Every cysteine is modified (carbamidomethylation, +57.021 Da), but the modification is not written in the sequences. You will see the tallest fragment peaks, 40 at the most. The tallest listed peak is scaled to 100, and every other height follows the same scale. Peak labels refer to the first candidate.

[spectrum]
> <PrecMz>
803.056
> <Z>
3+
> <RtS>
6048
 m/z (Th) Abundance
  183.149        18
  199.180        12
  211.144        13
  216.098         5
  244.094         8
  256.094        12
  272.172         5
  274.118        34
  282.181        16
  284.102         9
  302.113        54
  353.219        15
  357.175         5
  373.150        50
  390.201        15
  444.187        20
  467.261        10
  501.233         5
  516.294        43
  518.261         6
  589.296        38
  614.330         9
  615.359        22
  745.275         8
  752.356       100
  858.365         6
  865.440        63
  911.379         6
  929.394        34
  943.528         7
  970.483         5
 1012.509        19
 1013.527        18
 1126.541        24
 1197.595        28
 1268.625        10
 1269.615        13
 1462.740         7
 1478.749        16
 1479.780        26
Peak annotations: 183.15 internal-PL-CO, 211.14 internal-PL, 216.10 internal-NE-CO, 244.09 internal-NE, 274.12 a2, 282.18 internal-LAP, 284.10 b2-H2O, 302.11 b2, 353.22 internal-APLA, 357.18 internal-N(deam)GLA, 373.15 b3, 390.20 y3, 444.19 b4, 467.26 internal-PLAAN, 501.23 y4-NH3, 518.26 y4, 589.30 y5, 614.33 internal-PLAANF, 745.28 b7, 752.36 y6, 858.37 b8, 865.44 y7, 911.38 b9-H2O, 929.39 b9, 1012.51 y8, 1126.54 y9, 1197.60 y10, 1268.63 y11, 1478.75 y13
Assignment: DWAAEN(deam)GLAPLAANFIYAQNEK
Estimated probability: 0.95
Formula: C109H159N27O35
Bond coverage: 15 of 21
Protein match: Uncharacterized protein (SMACR_03187, A0A8S9A2G1)

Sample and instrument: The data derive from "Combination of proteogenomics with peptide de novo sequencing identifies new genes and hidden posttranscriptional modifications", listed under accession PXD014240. The sample was prepared from Sordaria macrospora. Experimental condition: strain: R19027 (wild type); genotype: wild type; genome: PRJNA391581; material: mycelium; time: 7 days; medium: BMM liquid medium; method: trypsin digestion, pH 8. The proteins were cleaved with trypsin.